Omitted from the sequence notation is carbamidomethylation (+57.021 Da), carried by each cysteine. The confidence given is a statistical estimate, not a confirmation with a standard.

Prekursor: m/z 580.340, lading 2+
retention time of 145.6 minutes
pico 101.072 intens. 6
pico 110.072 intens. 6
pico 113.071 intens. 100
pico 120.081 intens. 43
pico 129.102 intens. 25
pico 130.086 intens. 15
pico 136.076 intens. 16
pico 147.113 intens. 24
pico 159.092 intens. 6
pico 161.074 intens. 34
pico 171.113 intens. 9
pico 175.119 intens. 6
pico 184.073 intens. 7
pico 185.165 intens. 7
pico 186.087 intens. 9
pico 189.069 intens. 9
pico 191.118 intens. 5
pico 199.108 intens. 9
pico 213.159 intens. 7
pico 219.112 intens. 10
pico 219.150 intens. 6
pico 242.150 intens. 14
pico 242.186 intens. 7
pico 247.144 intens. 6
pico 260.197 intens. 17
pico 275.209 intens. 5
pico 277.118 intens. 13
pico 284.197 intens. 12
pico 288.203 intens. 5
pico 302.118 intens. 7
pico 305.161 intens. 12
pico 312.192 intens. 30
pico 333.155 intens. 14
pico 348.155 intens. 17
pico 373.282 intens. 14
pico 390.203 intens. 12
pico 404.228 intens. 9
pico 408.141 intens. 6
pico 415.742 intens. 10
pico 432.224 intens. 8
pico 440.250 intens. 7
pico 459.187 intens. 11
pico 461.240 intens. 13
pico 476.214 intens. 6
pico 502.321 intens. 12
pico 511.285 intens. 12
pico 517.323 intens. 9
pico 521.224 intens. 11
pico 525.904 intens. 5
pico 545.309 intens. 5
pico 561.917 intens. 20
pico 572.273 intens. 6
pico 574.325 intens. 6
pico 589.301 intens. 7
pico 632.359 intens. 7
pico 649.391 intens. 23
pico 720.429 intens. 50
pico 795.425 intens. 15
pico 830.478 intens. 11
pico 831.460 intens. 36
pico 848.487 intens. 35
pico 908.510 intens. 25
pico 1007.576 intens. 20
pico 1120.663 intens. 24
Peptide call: [+27.9949]-GLLQAFELLK
P(correct): 0.90
PTMs: formylation on the N-terminus; Theoretical neutral mass: 1158.6649 Da; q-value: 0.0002; Source protein: Titin (Ttn, A2ASS6); Position in protein: 9493-9502; Taxon: Mus musculus; Precursor neutral mass: 1158.665 Da
Ion assignments:
pico 101.072 intens. 6 (imm. Q)
pico 110.072 intens. 6 (none)
pico 113.071 intens. 100 (none)
pico 120.081 intens. 43 (imm. F)
pico 129.102 intens. 25 (y1-18)
pico 130.086 intens. 15 (y1-17)
pico 136.076 intens. 16 (none)
pico 147.113 intens. 24 (y1)
pico 159.092 intens. 6 (none)
pico 161.074 intens. 34 (none)
pico 171.113 intens. 9 (a2)
pico 175.119 intens. 6 (none)
pico 184.073 intens. 7 (none)
pico 185.165 intens. 7 (none)
pico 186.087 intens. 9 (none)
pico 189.069 intens. 9 (none)
pico 191.118 intens. 5 (none)
pico 199.108 intens. 9 (b2)
pico 213.159 intens. 7 (none)
pico 219.112 intens. 10 (none)
pico 219.150 intens. 6 (none)
pico 242.150 intens. 14 (none)
pico 242.186 intens. 7 (y2-18)
pico 247.144 intens. 6 (none)
pico 260.197 intens. 17 (y2)
pico 275.209 intens. 5 (none)
pico 277.118 intens. 13 (none)
pico 284.197 intens. 12 (a3)
pico 288.203 intens. 5 (none)
pico 302.118 intens. 7 (none)
pico 305.161 intens. 12 (none)
pico 312.192 intens. 30 (b3)
pico 333.155 intens. 14 (none)
pico 348.155 intens. 17 (internal AFE)
pico 373.282 intens. 14 (y3)
pico 390.203 intens. 12 (internal FEL)
pico 404.228 intens. 9 (none)
pico 408.141 intens. 6 (none)
pico 415.742 intens. 10 (y7-18^2+)
pico 432.224 intens. 8 (none)
pico 440.250 intens. 7 (b4)
pico 459.187 intens. 11 (none)
pico 461.240 intens. 13 (internal AFEL)
pico 476.214 intens. 6 (internal QAFE)
pico 502.321 intens. 12 (y4)
pico 511.285 intens. 12 (b5)
pico 517.323 intens. 9 (none)
pico 521.224 intens. 11 (none)
pico 525.904 intens. 5 (none)
pico 545.309 intens. 5 (none)
pico 561.917 intens. 20 (none)
pico 572.273 intens. 6 (none)
pico 574.325 intens. 6 (none)
pico 589.301 intens. 7 (none)
pico 632.359 intens. 7 (y5-17)
pico 649.391 intens. 23 (y5)
pico 720.429 intens. 50 (y6)
pico 795.425 intens. 15 (none)
pico 830.478 intens. 11 (y7-18)
pico 831.460 intens. 36 (y7-17)
pico 848.487 intens. 35 (y7)
pico 908.510 intens. 25 (none)
pico 1007.576 intens. 20 (none)
pico 1120.663 intens. 24 (none)

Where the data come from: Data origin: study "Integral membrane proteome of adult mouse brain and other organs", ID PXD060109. Species: Mus musculus. The sample: genotype: wild type; material: skeletal muscle; extract: integral membrane fraction (carbonate-extracted); time: adult. Protease used: trypsin.